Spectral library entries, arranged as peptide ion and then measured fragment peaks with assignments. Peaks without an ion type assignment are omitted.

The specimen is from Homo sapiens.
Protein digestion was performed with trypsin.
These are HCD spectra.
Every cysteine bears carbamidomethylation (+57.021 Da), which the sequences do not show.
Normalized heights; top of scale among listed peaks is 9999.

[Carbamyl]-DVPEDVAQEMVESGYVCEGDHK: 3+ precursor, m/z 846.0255
```text
136.076 4365 = immonium Y
258.108 2063 = b2
284.171 4030 = y2
329.145 2219 = int(AQE)
342.129 9999 = int(PED)
428.214 1849 = int(VAQE)
441.197 6205 = int(VPED)
456.220 2330 = y4
512.235 3908 = int(PEDVA)
640.292 2425 = int(PEDVAQ)
745.293 7006 = y6
769.336 7065 = b7
844.361 4375 = y7
1007.419 2247 = y8
1064.445 4270 = y9
1151.477 5908 = y10
1262.518 2385 = y11-H2O
1280.520 6161 = y11
1379.589 3183 = y12
1510.624 3200 = y13
```
Confidence: almost certain

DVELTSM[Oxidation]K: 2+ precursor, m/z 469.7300
```text
129.102 241 = y1-H2O
147.112 322 = y1
187.107 9999 = a2
197.128 262 = int(LT-H2O)
215.102 2609 = b2
215.137 170 = int(LT)
294.147 402 = y2
317.182 338 = y3-CH4SO
344.143 1109 = b3
381.180 1231 = y3
418.228 1045 = y4-CH4SO
482.225 1721 = y4
531.315 951 = y5-CH4SO
595.310 1756 = y5
660.354 3245 = y6-CH4SO
706.346 398 = y6-H2O
724.352 3449 = y6
```
Confidence: almost certain

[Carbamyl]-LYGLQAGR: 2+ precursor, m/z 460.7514
```text
129.102 4277 = a1
136.076 6327 = immonium Y
157.097 1658 = b1
158.093 550 = y1-NH3
172.109 171 = int(QA-CO)
175.119 1684 = y1
200.103 203 = int(QA)
215.114 304 = y2-NH3
221.092 424 = int(YG)
232.140 765 = y2
286.151 448 = y3-NH3
299.172 716 = int(GLQ)
303.178 1418 = y3
320.161 848 = b2
334.176 933 = int(YGL)
370.208 266 = int(GLQA)
377.183 771 = b3
413.226 497 = y4-H2O
414.209 813 = y4-NH3
431.236 2573 = y4
544.320 1787 = y5
584.315 427 = y6-NH3
601.341 9999 = y6
689.367 191 = b6
747.380 339 = y7-NH3
764.405 7670 = y7
```
Confidence: almost certain

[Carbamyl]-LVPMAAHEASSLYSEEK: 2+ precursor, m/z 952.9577
```text
129.102 4431 = a1
130.086 1129 = y1-NH3
136.076 3364 = immonium Y
147.113 2049 = y1
157.097 6303 = b1
201.106 1590 = int(PM-CO)
229.100 3008 = int(PM)
256.165 1958 = b2
258.145 1549 = y2-H2O
276.155 2179 = y2
300.137 5976 = int(PMA)
371.174 3005 = int(PMAA)
387.187 1811 = y3-H2O
492.229 3610 = y4
508.233 2298 = int(PMAAH)
637.276 2402 = y5-H2O
640.293 2082 = y11++
655.292 1767 = y5
711.330 1066 = y13++
825.376 9999 = y15++
855.409 1378 = y7
942.442 1661 = y8
995.460 1767 = y9-H2O
1013.477 3894 = y9
1142.519 3894 = y10
1279.579 4101 = y11
1350.616 2256 = y12
1421.657 1769 = y13
1649.747 4834 = y15
```
Confidence: almost certain

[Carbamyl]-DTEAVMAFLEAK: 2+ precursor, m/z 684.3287
```text
120.081 2138 = immonium F
129.103 2318 = y1-H2O
147.113 3403 = y1
213.087 2861 = int(TE-H2O)
218.149 5995 = y2
219.113 2844 = int(AF)
231.098 4028 = int(TE)
242.077 7953 = b2-H2O
260.089 5307 = b2
302.136 2380 = int(TEA)
302.155 2968 = int(AVM)
329.182 4516 = y3-H2O
347.192 4663 = y3
350.152 5829 = int(MAF)
371.120 9740 = b3-H2O
389.131 9999 = b3
442.158 2106 = b4-H2O
460.167 8813 = b4
460.277 5048 = y4
559.236 4726 = b5
607.347 2846 = y5
678.383 7192 = y6
809.420 8041 = y7
908.490 6015 = y8
979.533 3693 = y9
```
Confidence: almost certain